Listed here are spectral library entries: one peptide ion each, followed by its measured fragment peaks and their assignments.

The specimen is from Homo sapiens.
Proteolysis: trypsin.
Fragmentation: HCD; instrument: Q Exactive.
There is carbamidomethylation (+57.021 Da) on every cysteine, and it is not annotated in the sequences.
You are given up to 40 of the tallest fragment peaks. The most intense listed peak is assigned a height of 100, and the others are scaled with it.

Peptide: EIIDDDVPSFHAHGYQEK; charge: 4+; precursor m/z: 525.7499
129.102 22 y1-H2O
130.086 9 y1-NH3
136.076 12 immonium Y
143.118 11
147.113 14 y1
185.056 8
185.092 9 int. PS
187.108 9
187.144 8
197.128 27 int. VP
201.124 11 int. ID-CO
203.066 8 int. DD-CO
215.139 49 a2
229.118 20 int. ID
231.061 22 int. DD
243.134 26 b2
258.145 10 y2-H2O
276.156 10 y2
312.155 11 int. DVP
338.208 9 b3-H2O
344.145 12 int. IDD
346.088 47 int. DDD
434.207 29 y11³⁺
459.172 30 int. IDDD
485.230 16 y8²⁺
507.267 8
511.255 7
513.231 9
540.257 11 int. PSFHA
558.765 15 y9²⁺
602.281 31 y10²⁺
607.772 8
622.295 7
624.299 20 y5
641.802 13 y11-H2O²⁺
650.807 100 y11²⁺
701.296 11 b6
761.357 22 y6
832.395 20 y7
969.453 11 y8
Conf.: confident

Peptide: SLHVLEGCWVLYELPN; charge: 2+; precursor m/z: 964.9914
129.102 2
130.065 9
133.060 6 y1
136.076 17 immonium Y
159.092 13 immonium W
173.128 5 a2
175.119 3
201.123 5 b2
213.087 13 y2-NH3
213.161 2 int. VL
230.113 100 y2
249.161 4 int. LY-CO
277.154 3 int. LY
293.113 7 int. YE
294.952 2
338.182 7 b3
343.198 7 y3
406.197 7 int. LYE
437.250 6 b4
541.758 2 b9²⁺
550.336 2 b5
577.290 2
591.292 2 b10²⁺
647.832 2 b11²⁺
648.334 3 b11²⁺ M+1
679.377 6 b6
736.391 2 b7
896.428 7 b8
991.508 2
1054.517 4 a9
1082.509 8 b9
1084.505 2
1181.573 19 b10
1294.664 13 b11
1457.719 2 b12
1458.707 5
1586.778 10 b13
1653.872 2
1699.836 3 b14
1700.848 5
Conf.: confident